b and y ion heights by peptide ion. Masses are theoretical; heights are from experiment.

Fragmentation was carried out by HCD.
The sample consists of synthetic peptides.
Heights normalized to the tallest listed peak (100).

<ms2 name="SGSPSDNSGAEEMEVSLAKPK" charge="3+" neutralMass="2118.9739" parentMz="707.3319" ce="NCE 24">
<mz>944.951 896.425 232.093 643.414 852.909 795.396 145.061 244.166 694.858 742.482 738.374 871.525 988.467 372.261 443.298 556.382 1002.565 371.745 501.786</mz>
<int>100.00 34.89 18.61 16.28 16.28 11.63 9.31 9.31 9.31 9.31 6.98 6.98 6.98 4.65 4.65 4.65 4.65 2.33 2.33</int>
<ann>"y18(2+)" "y17(2+)" "b3" "y6" "y16(2+)" "y15(2+)" "b2" "y2" "y13(2+)" "y7" "y14(2+)" "y8" "y19(2+)" "y3" "y4" "y5" "y9" "y7(2+)" "y9(2+)"</ann>
</ms2>

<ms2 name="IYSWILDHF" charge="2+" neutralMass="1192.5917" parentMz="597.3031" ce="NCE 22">
<mz>917.452 277.155 166.086 531.256 1080.515 830.420 644.340 364.187 540.761 418.172 514.764</mz>
<int>100.00 40.99 36.01 17.00 17.00 16.00 14.00 8.00 6.00 5.00 5.00</int>
<ann>"y7" "b2" "y1" "y4" "y8" "y6" "y5" "b3" "y8(2+)" "y3" "b8(2+)"</ann>
</ms2>

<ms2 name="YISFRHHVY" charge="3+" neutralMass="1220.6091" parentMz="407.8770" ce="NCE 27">
<mz>473.238 529.780 182.081 281.150 804.415 418.208 471.241 520.775 277.155 429.722 555.267 667.356 945.469 858.437 711.369 941.474</mz>
<int>100.00 62.99 25.00 11.00 9.00 7.00 6.00 5.00 4.00 4.00 3.00 3.00 3.00 2.00 1.00 1.00</int>
<ann>"y7(2+)" "y8(2+)" "y1" "y2" "b6" "y3" "b7(2+)" "b8(2+)" "b2" "y6(2+)" "y4" "b5" "y7" "y6" "y5" "b7"</ann>
</ms2>

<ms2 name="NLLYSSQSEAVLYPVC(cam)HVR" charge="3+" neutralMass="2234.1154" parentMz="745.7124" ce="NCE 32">
<mz>767.398 930.461 228.134 1043.546 341.218 175.119 1142.614 384.203 504.282 1213.651 571.277 1004.501 1342.694 465.734 670.345 893.436 866.428 947.959</mz>
<int>100.00 54.00 47.00 40.99 34.01 20.00 20.00 15.00 15.00 15.00 8.00 8.00 7.00 6.00 6.00 6.00 5.00 5.00</int>
<ann>"y6" "y7" "b2" "y8" "b3" "y1" "y9" "y6(2+)" "b4" "y10" "y4" "y17(2+)" "y11" "y7(2+)" "y5" "b8" "y15(2+)" "y16(2+)"</ann>
</ms2>

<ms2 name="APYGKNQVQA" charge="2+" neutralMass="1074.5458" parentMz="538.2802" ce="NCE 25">
<mz>502.762 493.756 858.447 907.463 218.114 744.400 169.097 454.235 429.727 759.378 332.160 380.193 317.182 517.277 687.378 389.182 559.283 631.320 1004.516</mz>
<int>100.00 62.99 62.99 47.00 38.99 27.00 25.00 16.00 13.00 12.00 10.00 7.00 5.00 4.00 3.00 2.00 2.00 2.00 2.00</int>
<ann>"y9(2+)" "b9(2+)" "b8" "y8" "y2" "y7" "b2" "y8(2+)" "b8(2+)" "b7" "b3" "b7(2+)" "y3" "b5" "y6" "b4" "y5" "b6" "y9"</ann>
</ms2>

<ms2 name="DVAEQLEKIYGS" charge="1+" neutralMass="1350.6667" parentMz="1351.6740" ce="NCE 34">
<mz>1026.547 656.325 543.241 785.368 415.182 567.314 286.140 1189.610 696.356 215.103 913.463 809.440 326.135 439.219 1246.631 937.499 1137.579 1066.542 1236.647</mz>
<int>100.00 66.02 52.98 42.99 38.99 37.01 25.00 24.00 17.00 14.00 11.00 9.00 6.00 6.00 4.00 2.00 2.00 1.00 1.00</int>
<ann>"b9" "b6" "b5" "b7" "b4" "y5" "b3" "b10" "y6" "b2" "b8" "y7" "y3" "y4" "b11" "y8" "y10" "y9" "y11"</ann>
</ms2>

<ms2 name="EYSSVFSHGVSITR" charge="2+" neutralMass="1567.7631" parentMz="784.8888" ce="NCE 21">
<mz>1003.532 638.836 856.464 632.373 769.432 595.320 720.367 476.283 566.246 937.405 1093.495 713.314 1276.664 175.119 502.270 467.177 1102.600</mz>
<int>100.00 66.99 66.99 54.00 38.99 35.01 28.00 24.00 23.00 16.00 16.00 15.00 15.00 14.00 12.00 10.00 10.00</int>
<ann>"y9" "y12(2+)" "y8" "y6" "y7" "y11(2+)" "y13(2+)" "y4" "b5" "b8" "b10" "b6" "y12" "y1" "y9(2+)" "b4" "y10"</ann>
</ms2>